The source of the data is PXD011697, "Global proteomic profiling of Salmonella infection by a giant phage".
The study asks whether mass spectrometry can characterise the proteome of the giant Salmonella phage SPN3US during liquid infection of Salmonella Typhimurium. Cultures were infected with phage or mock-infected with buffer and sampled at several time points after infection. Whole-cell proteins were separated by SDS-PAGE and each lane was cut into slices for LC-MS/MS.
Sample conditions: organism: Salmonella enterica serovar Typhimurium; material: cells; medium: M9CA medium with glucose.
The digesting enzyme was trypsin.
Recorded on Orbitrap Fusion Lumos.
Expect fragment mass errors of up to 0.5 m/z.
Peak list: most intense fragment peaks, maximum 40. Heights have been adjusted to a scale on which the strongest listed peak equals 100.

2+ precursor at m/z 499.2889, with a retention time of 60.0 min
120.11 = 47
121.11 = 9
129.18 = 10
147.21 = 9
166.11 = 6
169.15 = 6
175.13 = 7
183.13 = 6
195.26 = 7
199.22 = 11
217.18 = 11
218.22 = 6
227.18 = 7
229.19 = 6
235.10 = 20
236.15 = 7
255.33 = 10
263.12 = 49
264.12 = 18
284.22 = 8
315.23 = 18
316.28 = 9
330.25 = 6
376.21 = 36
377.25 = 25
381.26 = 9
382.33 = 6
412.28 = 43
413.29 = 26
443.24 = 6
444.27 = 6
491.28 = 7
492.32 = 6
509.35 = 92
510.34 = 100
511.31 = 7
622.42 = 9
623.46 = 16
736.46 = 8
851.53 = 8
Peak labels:
509.35  y5
263.12  b2
412.28  y4
376.21  b3
235.10  a2
315.23  y3
129.18  y1-H2O
255.33  y5²⁺
147.21  y1
622.42  y6
851.53  b8
218.22  y2
Interpretation: FDLLPPPAK
Estimated confidence: high
PTMs: none | Chemical formula: C49H76N10O12 | Theoretical neutral mass: 996.5644 Da | Explained intensity: 44% | Cleavages seen: 7 of 8 | Neutral mass: 996.563 Da | Residues whose order the peaks leave open: F1-D2